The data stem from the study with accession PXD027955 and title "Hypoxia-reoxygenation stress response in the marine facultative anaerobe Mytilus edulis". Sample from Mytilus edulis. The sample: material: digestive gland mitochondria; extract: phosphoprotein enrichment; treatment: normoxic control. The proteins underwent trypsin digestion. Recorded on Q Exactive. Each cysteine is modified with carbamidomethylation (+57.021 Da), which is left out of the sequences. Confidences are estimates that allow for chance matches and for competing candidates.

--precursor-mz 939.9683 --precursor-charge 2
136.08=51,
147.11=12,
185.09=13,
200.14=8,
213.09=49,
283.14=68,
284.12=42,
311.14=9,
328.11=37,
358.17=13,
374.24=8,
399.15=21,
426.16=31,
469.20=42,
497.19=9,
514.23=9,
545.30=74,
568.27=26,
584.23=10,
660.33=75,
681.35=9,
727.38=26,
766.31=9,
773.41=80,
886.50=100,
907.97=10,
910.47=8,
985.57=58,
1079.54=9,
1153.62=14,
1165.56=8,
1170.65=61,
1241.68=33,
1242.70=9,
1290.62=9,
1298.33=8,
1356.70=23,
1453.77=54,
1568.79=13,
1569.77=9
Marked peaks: 147.11 (y1), 374.24 (y3), 545.30 (y5), 660.33 (y6), 773.41 (y7), 886.50 (y8), 985.57 (y9), 1170.65 (y11), 1241.68 (y12), 1356.70 (y13), 1453.77 (y14), 727.38 (y14++), 1568.79 (y15), 311.14 (b2), 426.16 (b3), 766.31 (b7), 1153.62 (y11-NH3), 283.14 (a2), 185.09 (int DP-CO), 213.09 (int DP), 284.12 (int PDA), 328.11 (int DPD), 399.15 (int DPDA), 469.20 (int PDAGQ), 568.27 (int PDAGQV), 136.08 (imm. Y)
Plausible peptides:
1. FYDPDAGQVLLDGNNIK (confidence 0.99)
Calculated mass: 1877.9159 Da
Precursor mass error: +3.2 ppm
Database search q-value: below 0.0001
Measured neutral mass: 1877.922 Da
Residues whose order the peaks leave open: F1-Y2, G13-N14, N15-I16